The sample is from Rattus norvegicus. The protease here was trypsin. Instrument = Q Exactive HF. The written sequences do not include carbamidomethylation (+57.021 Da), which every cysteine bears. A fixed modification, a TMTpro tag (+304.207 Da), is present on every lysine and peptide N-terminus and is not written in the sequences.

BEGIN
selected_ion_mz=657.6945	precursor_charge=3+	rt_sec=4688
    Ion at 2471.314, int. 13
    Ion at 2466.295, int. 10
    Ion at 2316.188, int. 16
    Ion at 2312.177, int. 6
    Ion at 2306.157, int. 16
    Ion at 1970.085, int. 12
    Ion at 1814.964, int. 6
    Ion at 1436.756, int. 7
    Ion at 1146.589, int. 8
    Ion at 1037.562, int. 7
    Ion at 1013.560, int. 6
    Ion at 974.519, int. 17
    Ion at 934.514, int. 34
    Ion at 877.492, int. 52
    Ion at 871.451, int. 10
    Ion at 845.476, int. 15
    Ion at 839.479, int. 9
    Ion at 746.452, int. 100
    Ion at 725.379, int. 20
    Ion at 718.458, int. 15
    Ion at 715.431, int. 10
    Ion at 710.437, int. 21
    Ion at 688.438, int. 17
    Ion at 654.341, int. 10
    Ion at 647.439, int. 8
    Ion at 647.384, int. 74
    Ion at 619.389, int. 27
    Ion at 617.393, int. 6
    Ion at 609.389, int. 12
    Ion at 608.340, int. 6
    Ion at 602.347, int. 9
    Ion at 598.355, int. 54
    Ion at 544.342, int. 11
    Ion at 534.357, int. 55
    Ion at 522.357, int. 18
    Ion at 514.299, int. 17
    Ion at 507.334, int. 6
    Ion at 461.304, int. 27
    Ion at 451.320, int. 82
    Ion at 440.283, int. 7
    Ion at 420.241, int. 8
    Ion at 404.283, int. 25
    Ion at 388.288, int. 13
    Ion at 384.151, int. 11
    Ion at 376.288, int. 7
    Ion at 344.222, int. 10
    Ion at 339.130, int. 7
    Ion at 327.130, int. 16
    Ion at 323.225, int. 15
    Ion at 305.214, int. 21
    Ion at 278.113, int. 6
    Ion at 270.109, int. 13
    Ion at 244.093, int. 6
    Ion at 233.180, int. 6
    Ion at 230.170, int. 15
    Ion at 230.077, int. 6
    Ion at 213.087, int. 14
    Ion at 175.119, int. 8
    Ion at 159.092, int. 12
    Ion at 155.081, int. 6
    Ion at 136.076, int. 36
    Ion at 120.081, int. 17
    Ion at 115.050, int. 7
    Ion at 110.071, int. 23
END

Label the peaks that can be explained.
155.081 → internal GP
159.092 → Imm-W
213.087 → internal PD
230.077 → internal DN
270.109 → internal GPD
305.214 → whole tag
327.130 → internal PDN
376.288 → a(1)
384.151 → internal GPDN
404.283 → b(1)
451.320 → y(1)
461.304 → b(2)
534.357 → y(2)-CH4SO
598.355 → y(2)
619.389 → a(3)
647.384 → b(3)
647.439 → y(3)-CH4SO
654.341 → y(9)-NH3^2+
718.458 → a(4)
746.452 → b(4)
877.492 → b(5)
934.514 → b(6)
1013.560 → b(7)-H2O
1037.562 → y(6)
1146.589 → b(8)

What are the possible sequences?
VGWVMGPDNIM[Oxidation]K
Confidence in the match: high, 99%

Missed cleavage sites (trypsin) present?
Zero.